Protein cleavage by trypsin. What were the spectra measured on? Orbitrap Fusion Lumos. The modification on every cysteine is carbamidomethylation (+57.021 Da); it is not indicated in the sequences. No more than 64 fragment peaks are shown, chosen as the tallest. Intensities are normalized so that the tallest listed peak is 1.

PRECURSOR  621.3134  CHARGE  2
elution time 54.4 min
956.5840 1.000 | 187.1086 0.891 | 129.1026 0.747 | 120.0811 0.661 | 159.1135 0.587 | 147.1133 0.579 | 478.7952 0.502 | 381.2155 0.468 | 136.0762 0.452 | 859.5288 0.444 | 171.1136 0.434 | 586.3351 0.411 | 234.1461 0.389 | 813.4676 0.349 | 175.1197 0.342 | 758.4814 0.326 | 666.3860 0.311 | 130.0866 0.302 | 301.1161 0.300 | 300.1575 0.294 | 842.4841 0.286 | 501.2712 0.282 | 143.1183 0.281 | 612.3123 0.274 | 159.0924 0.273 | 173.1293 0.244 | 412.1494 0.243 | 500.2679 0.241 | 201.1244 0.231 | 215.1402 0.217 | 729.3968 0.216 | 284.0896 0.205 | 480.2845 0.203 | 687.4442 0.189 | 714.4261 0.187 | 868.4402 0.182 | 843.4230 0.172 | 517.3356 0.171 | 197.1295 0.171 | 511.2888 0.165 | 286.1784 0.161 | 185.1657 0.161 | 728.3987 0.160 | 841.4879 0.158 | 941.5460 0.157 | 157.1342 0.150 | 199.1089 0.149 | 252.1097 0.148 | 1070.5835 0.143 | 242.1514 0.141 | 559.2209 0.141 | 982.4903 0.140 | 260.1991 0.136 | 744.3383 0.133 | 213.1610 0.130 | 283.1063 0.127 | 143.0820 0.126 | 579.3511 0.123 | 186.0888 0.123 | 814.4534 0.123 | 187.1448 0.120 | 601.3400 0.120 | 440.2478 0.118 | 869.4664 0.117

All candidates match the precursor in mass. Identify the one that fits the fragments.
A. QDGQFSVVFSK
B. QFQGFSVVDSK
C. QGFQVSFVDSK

QDGQFSVVFSK (A). Match counts for b and y ions: 7 for A, 2 for B and 3 for C.

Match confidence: very high
Assigned peaks:
y1-H2O	129.1026
imm F	120.0811
y1	147.1133
y3	381.2155
y2	234.1461
y6	666.3860
y1-NH3	130.0866
b3	301.1161
precursor-H2O^2+	612.3123
b4-NH3	412.1494
b3-NH3	284.0896
y4	480.2845
SVV internal	286.1784
b5-NH3	559.2209
b7-H2O	744.3383
b3-H2O	283.1063
y5	579.3511